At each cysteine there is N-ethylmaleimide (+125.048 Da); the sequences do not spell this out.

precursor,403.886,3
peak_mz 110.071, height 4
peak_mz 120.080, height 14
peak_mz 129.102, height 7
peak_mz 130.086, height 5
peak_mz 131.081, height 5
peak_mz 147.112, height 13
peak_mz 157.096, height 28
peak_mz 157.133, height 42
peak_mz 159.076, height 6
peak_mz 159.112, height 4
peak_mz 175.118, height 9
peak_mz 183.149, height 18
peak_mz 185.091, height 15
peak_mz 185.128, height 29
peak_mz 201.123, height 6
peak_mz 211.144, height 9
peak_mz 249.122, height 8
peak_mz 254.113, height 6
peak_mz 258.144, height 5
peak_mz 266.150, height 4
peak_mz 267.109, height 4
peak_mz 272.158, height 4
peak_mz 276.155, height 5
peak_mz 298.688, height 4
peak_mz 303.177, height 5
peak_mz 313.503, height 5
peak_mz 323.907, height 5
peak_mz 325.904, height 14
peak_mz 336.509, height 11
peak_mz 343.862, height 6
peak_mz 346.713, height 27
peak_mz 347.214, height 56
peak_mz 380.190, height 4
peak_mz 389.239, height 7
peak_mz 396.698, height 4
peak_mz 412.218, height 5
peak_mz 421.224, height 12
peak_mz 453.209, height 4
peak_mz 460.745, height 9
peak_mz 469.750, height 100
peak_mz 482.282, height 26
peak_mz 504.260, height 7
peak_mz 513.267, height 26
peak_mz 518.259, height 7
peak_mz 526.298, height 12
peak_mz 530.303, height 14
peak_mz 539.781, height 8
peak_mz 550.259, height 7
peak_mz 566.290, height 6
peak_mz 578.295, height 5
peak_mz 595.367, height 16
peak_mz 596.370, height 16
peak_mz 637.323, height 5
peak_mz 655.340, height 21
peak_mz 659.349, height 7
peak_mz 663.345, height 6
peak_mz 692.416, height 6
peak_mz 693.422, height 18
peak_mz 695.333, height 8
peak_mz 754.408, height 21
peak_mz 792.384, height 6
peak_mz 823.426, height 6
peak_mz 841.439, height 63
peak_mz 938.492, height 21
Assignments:
147.112: y1 +K
276.155: y2 +E
389.239: y3 +L
526.298: y4 +H
655.340: y5 +E
754.408: y6 +V
841.439: y7 +S
421.224: y7^2
938.492: y8 +P
469.750: y8^2
313.503: y8^3
513.267: y9^2 +S
185.128: b2 +LA
272.158: b3 +S
129.102: y1-18
130.086: y1-17
258.144: y2-18
637.323: y5-18
823.426: y7-18
412.218: y7-18^2
460.745: y8-18^2
504.260: y9-18^2
539.781: y10-18^2
157.133: a2
131.081: internal-AS-28
157.096: internal-SP-28
159.076: internal-AS
185.091: internal-SP
267.109: internal-EH
380.190: internal-EHL
453.209: internal-SVEH
550.259: internal-PSVEH
663.345: internal-PSVEHL
110.071: immonium H
Candidates, best first:
1) LASPSVEHLEK (99%)
Chemical formula: C53H88N14O18 | Intensity explained: 60% | Backbone bonds with an ion: 9 of 10 | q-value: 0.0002 | Residues the ladder does not order: L1-A2

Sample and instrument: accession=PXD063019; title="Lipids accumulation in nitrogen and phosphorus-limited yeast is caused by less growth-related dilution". Species in the dataset: Yarrowia lipolytica and Rhodotorula toruloides. Recorded for this sample: strain: IFO0880; material: cells; method: label-free data-dependent acquisition, Orbitrap Fusion Lumos. The digestion used trypsin. Frag. method: HCD.